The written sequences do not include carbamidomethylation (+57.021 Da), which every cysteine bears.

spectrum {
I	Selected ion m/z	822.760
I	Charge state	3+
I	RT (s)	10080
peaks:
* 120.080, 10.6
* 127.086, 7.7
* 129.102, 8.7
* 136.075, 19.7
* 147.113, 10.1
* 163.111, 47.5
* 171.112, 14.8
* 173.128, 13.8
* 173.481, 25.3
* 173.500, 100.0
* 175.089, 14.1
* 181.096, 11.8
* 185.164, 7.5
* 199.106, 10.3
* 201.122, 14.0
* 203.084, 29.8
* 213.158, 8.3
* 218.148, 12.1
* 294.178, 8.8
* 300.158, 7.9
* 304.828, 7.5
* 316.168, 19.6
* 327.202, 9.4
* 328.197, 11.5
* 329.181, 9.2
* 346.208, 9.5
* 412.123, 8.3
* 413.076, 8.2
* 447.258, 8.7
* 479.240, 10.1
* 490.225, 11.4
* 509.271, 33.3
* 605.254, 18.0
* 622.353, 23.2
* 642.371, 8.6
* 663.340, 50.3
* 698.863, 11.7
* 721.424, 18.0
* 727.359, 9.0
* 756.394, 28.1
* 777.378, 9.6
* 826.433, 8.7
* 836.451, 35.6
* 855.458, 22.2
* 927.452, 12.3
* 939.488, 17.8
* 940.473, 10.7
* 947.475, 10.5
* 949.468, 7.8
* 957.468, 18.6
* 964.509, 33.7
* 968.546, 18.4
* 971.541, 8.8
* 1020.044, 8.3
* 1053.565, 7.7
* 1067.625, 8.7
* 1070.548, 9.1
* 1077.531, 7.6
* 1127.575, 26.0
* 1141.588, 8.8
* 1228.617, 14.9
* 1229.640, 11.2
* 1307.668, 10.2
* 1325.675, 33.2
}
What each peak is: 147.113 = y1 +K; 218.148 = y2 +A; 346.208 = y3 +Q; 509.271 = y4 +Y; 622.353 = y5 +L; 721.424 = y6 +V; 836.451 = y7 +D; 964.509 = y8 +Q; 1127.575 = y9 +Y; 1228.617 = y10 +T; 1325.675 = y11 +P; 663.340 = y11++; 698.863 = y12++ +A; 203.084 = b2 +AM; 316.168 = b3 +L; 642.371 = b6 +VNL; 957.468 = b9 +EEG; 1070.548 = b10 +L; 1141.588 = b11 +A; 129.102 = y1-H2O; 201.122 = y2-NH3; 328.197 = y3-H2O; 329.181 = y3-NH3; 947.475 = y8-NH3; 1307.668 = y11-H2O; 175.089 = a2; 171.112 = internal GL; 181.096 = internal PT-H2O; 185.164 = internal LV-CO; 199.106 = internal PT; 213.158 = internal LV; 300.158 = internal EGL; 327.202 = internal LVN; 605.254 = internal PTYQD; 136.075 = imm. Y
Best candidate: AMLVNLEEGLAPTYQDVLYQAK [99%]
Modifications: none
Elemental formula: C111H176N26O35S
Theoretical neutral mass: 2465.2512 Da
Matched intensity: 56%
Bond coverage: 16 of 21
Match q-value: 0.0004
Neutral mass: 2465.258 Da
Peptide ends: one end was not made by the enzyme

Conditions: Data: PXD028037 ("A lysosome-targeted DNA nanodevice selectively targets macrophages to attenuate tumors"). The sample under study is from Mus musculus. Peptides were generated by digestion with trypsin. Which instrument and fragmentation? Orbitrap Fusion Lumos and HCD.